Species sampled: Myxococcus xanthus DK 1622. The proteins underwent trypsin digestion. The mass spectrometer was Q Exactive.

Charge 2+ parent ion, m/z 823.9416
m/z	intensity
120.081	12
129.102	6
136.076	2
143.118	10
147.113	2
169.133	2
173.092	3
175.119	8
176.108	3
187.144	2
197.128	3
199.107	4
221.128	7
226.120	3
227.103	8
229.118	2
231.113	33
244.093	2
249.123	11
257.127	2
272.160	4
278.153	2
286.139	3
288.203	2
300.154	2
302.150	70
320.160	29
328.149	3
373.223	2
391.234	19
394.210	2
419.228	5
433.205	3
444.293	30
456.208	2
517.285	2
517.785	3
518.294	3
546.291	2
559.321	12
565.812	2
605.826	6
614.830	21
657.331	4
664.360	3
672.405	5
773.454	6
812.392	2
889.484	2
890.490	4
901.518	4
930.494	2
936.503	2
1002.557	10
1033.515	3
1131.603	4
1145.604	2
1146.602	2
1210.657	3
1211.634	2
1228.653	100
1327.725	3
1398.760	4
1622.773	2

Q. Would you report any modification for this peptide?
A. Negative.

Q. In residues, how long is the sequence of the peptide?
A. Its length is 15 residues.

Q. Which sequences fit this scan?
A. FTAVPETQTLDGVLR [0.99]

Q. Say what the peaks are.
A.
- 120.081: imm. F
- 169.133: int(VP-CO)
- 173.092: int(TA)
- 175.119: y1
- 197.128: int(VP)
- 199.107: int(PE-CO)
- 221.128: a2
- 227.103: int(PE)
- 229.118: int(LD)
- 231.113: b2-H2O
- 249.123: b2
- 272.160: int(TAV)
- 286.139: int(LDG)
- 288.203: y2
- 302.150: b3-H2O
- 320.160: b3
- 328.149: int(PET)
- 391.234: a4
- 419.228: b4
- 444.293: y4
- 456.208: int(PETQ)
- 559.321: y5
- 605.826: y11-H2O++
- 614.830: y11++
- 664.360: y12++
- 672.405: y6
- 773.454: y7
- 901.518: y8
- 1002.557: y9
- 1131.603: y10
- 1211.634: y11-NH3
- 1228.653: y11
- 1327.725: y12
- 1398.760: y13

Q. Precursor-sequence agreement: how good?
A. From the calculated m/z, 823.9410, an error of +0.7 ppm follows.

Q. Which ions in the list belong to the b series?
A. b2, b3 and b4.

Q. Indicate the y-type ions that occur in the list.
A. y1, y2, y4, y5, y6, y7, y8, y9, y10, y11, y12 and y13.

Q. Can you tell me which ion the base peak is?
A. At m/z 1228.653 the ion is y11, which denotes the last 11 residues (PETQTLDGVLR), charge 1+.